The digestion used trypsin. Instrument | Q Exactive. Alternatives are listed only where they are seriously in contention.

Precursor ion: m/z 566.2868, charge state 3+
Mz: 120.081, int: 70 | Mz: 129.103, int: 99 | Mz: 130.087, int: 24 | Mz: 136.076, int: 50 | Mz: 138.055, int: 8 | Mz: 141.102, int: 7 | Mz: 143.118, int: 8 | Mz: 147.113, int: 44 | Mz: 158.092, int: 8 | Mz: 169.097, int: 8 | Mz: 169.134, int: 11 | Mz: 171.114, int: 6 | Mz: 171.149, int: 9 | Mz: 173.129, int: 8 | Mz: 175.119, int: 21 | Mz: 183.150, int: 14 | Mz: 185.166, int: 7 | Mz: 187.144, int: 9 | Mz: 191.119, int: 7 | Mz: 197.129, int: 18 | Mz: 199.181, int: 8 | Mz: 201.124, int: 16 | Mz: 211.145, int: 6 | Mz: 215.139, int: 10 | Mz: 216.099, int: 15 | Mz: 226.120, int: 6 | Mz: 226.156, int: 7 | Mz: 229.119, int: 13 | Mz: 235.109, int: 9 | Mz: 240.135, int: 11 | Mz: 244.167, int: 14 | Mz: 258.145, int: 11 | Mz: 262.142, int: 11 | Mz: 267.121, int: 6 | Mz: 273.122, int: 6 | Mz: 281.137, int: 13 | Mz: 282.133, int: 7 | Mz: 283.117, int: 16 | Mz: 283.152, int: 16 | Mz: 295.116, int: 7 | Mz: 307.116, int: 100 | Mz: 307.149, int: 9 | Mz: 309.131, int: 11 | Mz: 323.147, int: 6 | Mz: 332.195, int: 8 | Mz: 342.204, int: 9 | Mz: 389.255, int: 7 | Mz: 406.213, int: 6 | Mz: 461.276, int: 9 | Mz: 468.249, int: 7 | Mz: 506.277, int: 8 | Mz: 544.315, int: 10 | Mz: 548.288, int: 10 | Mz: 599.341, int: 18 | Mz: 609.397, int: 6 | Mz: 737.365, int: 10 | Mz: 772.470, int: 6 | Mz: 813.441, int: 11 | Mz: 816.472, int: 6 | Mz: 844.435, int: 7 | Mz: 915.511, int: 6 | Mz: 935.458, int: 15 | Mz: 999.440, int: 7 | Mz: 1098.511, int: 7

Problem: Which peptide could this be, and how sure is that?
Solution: KEVEIVDFEM(ox)AKDK
Conf.: almost certain, 99%

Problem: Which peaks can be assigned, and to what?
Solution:
120.081,immonium F
129.103,y1-H2O
130.087,y1-NH3
147.113,y1
240.135,b2-H2O
258.145,b2
262.142,y2
342.204,int. VEI
461.276,y4
468.249,b4-H2O
599.341,b5
813.441,b7
999.440,y8
1098.511,y9

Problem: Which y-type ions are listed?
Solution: y1, y2, y4, y8 and y9.